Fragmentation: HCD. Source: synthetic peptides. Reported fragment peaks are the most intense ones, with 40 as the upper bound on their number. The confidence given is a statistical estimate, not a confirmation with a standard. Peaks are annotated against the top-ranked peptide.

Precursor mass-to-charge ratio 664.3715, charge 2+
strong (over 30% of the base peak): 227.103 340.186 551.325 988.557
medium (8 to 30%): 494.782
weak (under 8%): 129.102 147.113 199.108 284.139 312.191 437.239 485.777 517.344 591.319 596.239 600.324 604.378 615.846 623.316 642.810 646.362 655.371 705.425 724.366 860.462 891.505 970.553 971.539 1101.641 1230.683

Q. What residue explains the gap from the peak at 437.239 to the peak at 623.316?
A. Peak-to-peak difference 186.077; matches tryptophan (W), residue mass 186.079.

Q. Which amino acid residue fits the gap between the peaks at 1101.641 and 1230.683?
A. Subtraction gives 129.042, which matches the residue mass of glutamate (E) (129.043).

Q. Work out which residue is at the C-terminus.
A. K, that is, lysine.

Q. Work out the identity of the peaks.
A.
129.102 y1-H2O+
147.113 y1+
199.108 a2+
227.103 b2+
284.139 int PW
312.191 a3+
340.186 b3+
437.239 b4+
485.777 y8-H2O++
494.782 y8++
517.344 y4+
551.325 y9++
591.319 b10++
604.378 y5+
615.846 y10++
623.316 b5+
655.371 p-H2O++
705.425 y6+
724.366 b6+
891.505 y7+
970.553 y8-H2O+
971.539 y8-NH3+
988.557 y8+
1101.641 y9+
1230.683 y10+

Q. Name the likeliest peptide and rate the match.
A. PEIPWTSLTRK [confident, 99%]

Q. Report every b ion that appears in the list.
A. b2, b3, b4, b5, b6 and b10.

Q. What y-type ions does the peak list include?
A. y1, y4, y5, y6, y7, y8, y9 and y10.

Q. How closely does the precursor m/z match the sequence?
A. With a calculated m/z of 664.3721, the error comes to -0.9 ppm.

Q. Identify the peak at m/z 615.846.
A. The signal at m/z 615.846 corresponds to y10++, namely the last 10 residues (EIPWTSLTRK), charge 2+.